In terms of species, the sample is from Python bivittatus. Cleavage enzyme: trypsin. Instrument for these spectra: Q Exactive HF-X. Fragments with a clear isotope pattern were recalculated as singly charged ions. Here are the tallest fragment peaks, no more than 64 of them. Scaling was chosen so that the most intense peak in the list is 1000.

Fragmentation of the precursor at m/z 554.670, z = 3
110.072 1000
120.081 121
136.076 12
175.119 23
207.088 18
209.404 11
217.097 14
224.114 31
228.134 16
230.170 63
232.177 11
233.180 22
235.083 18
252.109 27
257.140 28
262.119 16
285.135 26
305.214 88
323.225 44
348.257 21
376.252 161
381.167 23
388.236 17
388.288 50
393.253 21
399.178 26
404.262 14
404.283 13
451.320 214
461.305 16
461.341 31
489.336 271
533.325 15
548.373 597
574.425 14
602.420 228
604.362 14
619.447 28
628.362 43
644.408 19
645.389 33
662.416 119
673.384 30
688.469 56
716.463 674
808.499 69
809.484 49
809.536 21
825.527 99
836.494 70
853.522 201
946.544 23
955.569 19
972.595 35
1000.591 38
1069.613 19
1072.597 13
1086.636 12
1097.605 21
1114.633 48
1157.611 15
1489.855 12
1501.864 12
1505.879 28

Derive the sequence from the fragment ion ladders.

The 3+ precursor ion, m/z 554.670, has neutral mass 1660.988 Da.

For the y series, read from the C-terminus and start from water plus a proton (19.018):
y1 451.320: +432.302 = K(+304.21)
y2 548.373: +97.053 = P
y3 662.416: +114.043 = N
y4 809.484: +147.068 = F
y5 946.544: +137.060 = H
Difference between MH+ and the last y ion: 715.45 = a gap that this step does not resolve

Beginning at a proton (1.007), read the b ions from the N-terminus:
b1 376.252: +375.245 = A with the terminal +304.21
b2 489.336: +113.084 = L/I
b3 602.420: +113.084 = L/I
b4 716.463: +114.043 = N
b5 853.522: +137.059 = H
b6 1000.591: +147.069 = F
b7 1114.633: +114.042 = N
From: last b ion; to: whole peptide (MH+ - H2O); difference: 529.35 = a gap that fits K(+304.21) + P (order open)

The peptide in the match is [TMTpro]-AIINHFNPK[TMTpro], at 1660.991 Da by calculation. The ladders do not distinguish L from I.

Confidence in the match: near certain
Peak labels: immonium H 110.072, b4 716.463, y2 548.373, b2 489.336, b3 602.420, y1 451.320, b5 853.522, b1 376.252, immonium F 120.081, y3 662.416, a5 825.527, intact tag 305.214, b5-NH3 836.494, a4 688.469, y4 809.484, b7 1114.633, b6 1000.591, a6 972.595, y3-NH3 645.389, a2 461.341, int NH-CO 224.114, int HF-CO 257.140, int NH 252.109, int HF 285.135, int NHF 399.178, y5 946.544, a1 348.257, b7-NH3 1097.605, y3-H2O 644.408, int IN 228.134, int FN 262.119, a3 574.425, a7 1086.636